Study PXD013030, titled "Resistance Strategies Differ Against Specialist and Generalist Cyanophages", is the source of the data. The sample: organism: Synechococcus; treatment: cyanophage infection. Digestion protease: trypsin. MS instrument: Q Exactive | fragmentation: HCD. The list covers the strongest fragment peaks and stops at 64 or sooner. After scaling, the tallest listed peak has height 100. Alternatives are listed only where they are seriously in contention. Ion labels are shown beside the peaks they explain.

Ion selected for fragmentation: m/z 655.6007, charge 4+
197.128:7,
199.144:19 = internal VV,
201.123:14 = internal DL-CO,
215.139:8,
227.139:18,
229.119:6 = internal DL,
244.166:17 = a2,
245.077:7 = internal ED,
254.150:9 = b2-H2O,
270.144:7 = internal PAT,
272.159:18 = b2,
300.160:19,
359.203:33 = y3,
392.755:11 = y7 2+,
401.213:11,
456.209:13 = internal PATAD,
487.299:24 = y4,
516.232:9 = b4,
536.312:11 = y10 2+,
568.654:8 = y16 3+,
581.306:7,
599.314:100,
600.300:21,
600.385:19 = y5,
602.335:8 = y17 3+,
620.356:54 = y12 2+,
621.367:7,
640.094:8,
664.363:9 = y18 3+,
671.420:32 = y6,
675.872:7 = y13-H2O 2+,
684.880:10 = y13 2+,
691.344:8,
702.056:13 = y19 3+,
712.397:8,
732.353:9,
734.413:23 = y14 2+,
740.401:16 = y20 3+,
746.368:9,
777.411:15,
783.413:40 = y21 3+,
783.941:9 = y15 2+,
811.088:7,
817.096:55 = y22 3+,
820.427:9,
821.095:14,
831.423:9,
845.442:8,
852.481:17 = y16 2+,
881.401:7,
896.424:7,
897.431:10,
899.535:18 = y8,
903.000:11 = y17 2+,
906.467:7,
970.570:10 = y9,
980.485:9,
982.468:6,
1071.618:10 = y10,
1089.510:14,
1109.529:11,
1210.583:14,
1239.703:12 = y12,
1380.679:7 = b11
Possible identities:
#1 (+57.02)-ITEDLWTHVVEPATADLALKPSR (55%)
#2 ITE(+57.02)DLWTHVVEPATADLALKPSR (10%)
#3 ITED(+57.02)LWTHVVEPATADLALKPSR (10%)
#4 anything else (25%)
The site of the modification is ambiguous.